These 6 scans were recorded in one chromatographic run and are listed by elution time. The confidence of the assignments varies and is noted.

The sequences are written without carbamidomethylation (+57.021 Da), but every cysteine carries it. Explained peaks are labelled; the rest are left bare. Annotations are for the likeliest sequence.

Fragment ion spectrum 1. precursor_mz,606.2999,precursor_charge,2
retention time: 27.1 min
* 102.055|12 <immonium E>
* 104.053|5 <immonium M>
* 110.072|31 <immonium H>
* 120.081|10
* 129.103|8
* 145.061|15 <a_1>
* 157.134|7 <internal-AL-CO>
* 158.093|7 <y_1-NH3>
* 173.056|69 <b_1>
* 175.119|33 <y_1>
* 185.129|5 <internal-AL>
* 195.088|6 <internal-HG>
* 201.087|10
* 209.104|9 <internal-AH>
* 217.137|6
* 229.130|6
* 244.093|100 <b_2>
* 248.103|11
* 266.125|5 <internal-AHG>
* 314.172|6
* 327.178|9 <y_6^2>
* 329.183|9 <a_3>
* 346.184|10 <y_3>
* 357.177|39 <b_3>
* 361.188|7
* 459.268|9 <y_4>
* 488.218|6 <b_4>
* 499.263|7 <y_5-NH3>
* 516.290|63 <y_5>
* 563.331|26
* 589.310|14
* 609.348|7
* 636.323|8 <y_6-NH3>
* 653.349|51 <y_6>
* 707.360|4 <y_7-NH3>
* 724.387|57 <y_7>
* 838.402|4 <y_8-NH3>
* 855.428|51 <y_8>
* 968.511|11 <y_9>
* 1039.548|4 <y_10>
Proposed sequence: (carb)-EALMAHGLGNR
ID confidence: almost certain
Elemental formula: C49H82N18O16S
Calculated mass: 1210.5877 Da
Bonds covered: 9 of 10

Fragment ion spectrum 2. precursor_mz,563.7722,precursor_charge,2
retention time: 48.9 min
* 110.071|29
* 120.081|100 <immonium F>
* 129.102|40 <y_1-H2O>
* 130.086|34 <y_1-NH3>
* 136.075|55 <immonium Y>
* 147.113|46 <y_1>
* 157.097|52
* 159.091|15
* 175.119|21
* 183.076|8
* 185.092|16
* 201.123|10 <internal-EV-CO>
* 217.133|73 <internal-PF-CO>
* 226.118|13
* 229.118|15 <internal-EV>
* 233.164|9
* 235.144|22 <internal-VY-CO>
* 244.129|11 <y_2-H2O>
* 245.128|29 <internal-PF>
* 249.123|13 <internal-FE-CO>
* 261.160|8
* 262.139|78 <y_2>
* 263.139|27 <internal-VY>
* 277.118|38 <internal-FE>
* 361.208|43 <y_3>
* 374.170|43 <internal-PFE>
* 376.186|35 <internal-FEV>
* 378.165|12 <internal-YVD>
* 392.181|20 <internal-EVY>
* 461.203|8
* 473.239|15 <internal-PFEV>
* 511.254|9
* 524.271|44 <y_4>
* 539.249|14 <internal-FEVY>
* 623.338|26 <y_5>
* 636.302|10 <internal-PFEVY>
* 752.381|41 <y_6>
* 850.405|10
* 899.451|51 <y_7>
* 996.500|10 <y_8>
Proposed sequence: (carb)-SPFEVYVDK
ID confidence: almost certain
Elemental formula: C52H75N11O17
Calculated mass: 1125.5342 Da
Bonds covered: 8 of 8

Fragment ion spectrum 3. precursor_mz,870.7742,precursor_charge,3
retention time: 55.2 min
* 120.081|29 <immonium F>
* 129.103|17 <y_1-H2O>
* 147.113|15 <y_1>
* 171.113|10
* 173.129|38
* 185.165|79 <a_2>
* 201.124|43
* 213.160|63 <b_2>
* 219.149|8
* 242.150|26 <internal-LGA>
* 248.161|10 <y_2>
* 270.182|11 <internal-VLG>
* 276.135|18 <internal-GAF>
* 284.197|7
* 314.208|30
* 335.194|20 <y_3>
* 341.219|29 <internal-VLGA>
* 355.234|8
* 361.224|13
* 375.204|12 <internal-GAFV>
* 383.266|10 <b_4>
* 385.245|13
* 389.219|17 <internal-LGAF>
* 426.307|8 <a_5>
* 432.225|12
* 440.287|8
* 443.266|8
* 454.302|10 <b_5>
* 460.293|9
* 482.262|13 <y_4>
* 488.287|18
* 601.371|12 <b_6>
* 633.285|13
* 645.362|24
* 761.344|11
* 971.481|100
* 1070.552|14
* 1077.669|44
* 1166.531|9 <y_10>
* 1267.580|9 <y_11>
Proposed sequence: LVLGAFVGGSAGNSLTGHNN(deam)NFFSTK
ID confidence: less likely
Competing matches: LVLGAFVGGSAGNSLTGHN(deam)NNFFSTK, less likely; LVLGAFVGGSAGNSLTGHNNN(deam)FFSTK, less likely
The peaks do not settle the modification site.

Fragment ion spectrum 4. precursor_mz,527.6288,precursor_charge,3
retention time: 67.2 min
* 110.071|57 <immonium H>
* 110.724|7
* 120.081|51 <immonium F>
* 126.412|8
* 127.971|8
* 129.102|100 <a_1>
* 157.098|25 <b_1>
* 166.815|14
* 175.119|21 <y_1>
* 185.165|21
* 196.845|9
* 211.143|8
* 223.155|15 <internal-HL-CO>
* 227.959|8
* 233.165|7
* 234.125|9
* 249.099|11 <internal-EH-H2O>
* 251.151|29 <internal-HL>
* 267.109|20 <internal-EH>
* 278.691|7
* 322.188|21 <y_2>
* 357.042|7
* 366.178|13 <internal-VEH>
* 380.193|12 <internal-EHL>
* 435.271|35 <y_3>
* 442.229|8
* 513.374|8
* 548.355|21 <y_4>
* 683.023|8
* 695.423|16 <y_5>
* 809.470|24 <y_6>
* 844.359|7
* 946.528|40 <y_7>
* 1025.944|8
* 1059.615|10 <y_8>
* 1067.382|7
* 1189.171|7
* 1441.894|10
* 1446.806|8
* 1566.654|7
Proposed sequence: (carb)-LVEHLHNFILFR
ID confidence: almost certain
Elemental formula: C75H113N21O17
Calculated mass: 1579.8623 Da
Bonds covered: 9 of 11

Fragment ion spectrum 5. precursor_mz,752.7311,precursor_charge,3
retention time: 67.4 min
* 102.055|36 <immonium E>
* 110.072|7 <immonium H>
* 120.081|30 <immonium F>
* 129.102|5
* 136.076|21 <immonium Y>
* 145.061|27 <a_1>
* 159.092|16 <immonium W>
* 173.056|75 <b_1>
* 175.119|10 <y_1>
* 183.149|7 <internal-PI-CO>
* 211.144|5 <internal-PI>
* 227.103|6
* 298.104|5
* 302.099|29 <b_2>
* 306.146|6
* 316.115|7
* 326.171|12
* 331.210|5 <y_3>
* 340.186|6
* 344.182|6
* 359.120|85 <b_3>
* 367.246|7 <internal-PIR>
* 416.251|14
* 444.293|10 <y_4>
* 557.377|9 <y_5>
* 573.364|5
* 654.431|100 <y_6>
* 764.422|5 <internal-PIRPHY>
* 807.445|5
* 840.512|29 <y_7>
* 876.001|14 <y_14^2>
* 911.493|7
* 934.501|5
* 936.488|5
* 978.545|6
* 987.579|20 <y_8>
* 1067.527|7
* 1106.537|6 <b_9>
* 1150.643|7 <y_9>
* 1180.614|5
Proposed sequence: (carb)-EEGFPIRPHYFWPLLVGR
ID confidence: almost certain
Elemental formula: C109H154N28O25
Calculated mass: 2255.1640 Da
Bonds covered: 12 of 17

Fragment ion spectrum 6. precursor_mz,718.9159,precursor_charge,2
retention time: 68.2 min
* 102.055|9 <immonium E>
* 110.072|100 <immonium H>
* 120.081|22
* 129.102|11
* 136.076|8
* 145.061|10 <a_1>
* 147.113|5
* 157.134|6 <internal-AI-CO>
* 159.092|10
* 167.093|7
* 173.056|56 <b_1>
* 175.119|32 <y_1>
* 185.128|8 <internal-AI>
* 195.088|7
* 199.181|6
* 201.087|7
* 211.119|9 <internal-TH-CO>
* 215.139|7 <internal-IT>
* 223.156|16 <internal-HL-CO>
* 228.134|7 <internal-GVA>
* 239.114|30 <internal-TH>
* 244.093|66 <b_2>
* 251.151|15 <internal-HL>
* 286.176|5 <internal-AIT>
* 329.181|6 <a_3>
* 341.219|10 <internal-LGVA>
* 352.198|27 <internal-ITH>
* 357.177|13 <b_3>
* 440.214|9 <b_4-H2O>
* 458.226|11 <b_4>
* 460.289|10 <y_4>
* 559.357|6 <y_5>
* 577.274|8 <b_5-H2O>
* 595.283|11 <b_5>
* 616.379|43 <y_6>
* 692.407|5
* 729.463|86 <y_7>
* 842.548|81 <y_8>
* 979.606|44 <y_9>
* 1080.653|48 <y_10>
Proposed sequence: (carb)-EAITHLLGVALTR
ID confidence: almost certain
Elemental formula: C63H109N19O19
Calculated mass: 1435.8147 Da
Bonds covered: 10 of 12

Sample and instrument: The sample originates from Homo sapiens. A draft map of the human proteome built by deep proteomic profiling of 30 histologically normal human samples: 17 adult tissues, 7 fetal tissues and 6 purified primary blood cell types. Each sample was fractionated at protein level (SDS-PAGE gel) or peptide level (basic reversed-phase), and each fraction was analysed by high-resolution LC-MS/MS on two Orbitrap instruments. The digest was prepared with trypsin. The experiment used HCD for fragmentation.